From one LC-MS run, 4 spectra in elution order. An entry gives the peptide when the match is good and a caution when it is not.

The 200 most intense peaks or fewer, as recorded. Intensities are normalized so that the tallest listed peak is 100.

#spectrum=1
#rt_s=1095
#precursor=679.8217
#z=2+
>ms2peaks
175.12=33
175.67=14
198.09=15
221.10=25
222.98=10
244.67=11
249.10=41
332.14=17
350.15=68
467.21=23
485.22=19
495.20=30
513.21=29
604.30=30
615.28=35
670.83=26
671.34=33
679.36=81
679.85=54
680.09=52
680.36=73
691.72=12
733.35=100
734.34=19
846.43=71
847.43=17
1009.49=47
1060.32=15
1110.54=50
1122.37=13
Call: [Gln->pyro-Glu]-QHTYIETDNVR - near certain
Chemical formula: C58H87N17O21
Mass error: +1.9 ppm
Backbone bonds with an ion: 6 of 10
Residues the ladder does not order: Q1-H2, T7-V10
Ion assignments: y1 175.12, a2 221.10, b2 249.10, b3-H2O 332.14, b3 350.15, a4 485.22, b4-H2O 495.20, b4 513.21, y5 604.30, y6 733.35, y7 846.43, y7 13C 847.43, y8 1009.49, y9 1110.54

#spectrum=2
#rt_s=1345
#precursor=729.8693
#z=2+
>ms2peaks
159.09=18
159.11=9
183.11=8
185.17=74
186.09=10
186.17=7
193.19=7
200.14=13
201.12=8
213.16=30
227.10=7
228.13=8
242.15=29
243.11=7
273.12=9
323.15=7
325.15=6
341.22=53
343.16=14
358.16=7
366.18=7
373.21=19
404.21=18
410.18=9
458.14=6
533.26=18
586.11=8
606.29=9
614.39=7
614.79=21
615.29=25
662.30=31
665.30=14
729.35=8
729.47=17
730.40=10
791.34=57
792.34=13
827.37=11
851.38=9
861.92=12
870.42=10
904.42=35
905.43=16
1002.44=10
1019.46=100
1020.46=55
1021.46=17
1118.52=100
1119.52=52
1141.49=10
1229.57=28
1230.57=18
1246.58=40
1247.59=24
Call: VLQVDIEEEQEK - near certain
Chemical formula: C62H103N15O25
Mass error: -0.6 ppm
Backbone bonds with an ion: 8 of 11
Residues the ladder does not order: V1-L2, Q10-K12
Ion assignments: a2 185.17, a2 13C 186.17, int(QV-CO) 200.14, b2 213.16, int(QV) 228.13, int(LQ) 242.15, b3 341.22, int(QVD) 343.16, int(DIE) 358.16, y3 404.21, y4 533.26, y10-H2O++ 614.79, y10-H2O++ 13C 615.29, y5 662.30, y6 791.34, y6 13C 792.34, y7 904.42, y7 13C 905.43, y8 1019.46, y8 13C 1020.46, y8 13C2 1021.46, y9 1118.52, y9 13C 1119.52, y10 1246.58, y10 13C 1247.59

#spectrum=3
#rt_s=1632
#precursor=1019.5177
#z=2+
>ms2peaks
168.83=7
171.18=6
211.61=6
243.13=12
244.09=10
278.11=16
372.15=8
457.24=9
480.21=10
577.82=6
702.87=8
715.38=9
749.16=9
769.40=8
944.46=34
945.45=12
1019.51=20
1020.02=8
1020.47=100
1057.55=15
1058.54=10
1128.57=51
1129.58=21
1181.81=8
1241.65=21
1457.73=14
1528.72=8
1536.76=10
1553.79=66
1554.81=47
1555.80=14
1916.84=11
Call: IGANEPSQLAINDNANGLAR - very likely
Chemical formula: C84H140N28O31
Mass error: -1.5 ppm
Backbone bonds with an ion: 6 of 19
Residues the ladder does not order: I1-E5, P6-Q8, N12-D13, N14-R20
Ion assignments: int(NE) 244.09, int(GANE) 372.15, y7 715.38, y9 944.46, y10 1057.55, y10 13C 1058.54, y11 1128.57, y11 13C 1129.58, y12 1241.65, y15-NH3 1536.76, y15 1553.79, y15 13C 1554.81, y15 13C2 1555.80

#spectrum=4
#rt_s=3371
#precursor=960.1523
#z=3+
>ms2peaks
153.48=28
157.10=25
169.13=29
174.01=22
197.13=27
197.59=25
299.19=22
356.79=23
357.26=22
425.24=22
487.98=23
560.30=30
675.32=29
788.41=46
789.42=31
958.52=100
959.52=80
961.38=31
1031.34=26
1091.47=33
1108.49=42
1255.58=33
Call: NSNSSTEQFIFPVIDLQGIIDGDQIK - toss-up
Ion assignments: int(PV-CO) 169.13, int(PV) 197.13, int(PVID) 425.24, y5 560.30, y6 675.32, y7 788.41, y7 13C 789.42, y9 958.52, y9 13C 959.52, b10-NH3 1091.47, b10 1108.49

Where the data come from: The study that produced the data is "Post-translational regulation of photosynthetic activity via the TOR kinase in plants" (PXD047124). The sample analysed here came from Nicotiana benthamiana. Agroinfiltrated leaves; biotin-labelled proteins enriched on streptavidin beads, or GFP-fusions immunoprecipitated with anti-GFP nanobody beads; on-bead or S-trap trypsin digestion; C18 nanoLC, Q Exactive Plus positive mode, top-10 DDA. Conditions of this sample: material: leaf; treatment: biotin labelling; extract: streptavidin enrichment of biotinylated proteins. Protein digestion was performed with trypsin. MS2 fragmentation method: HCD.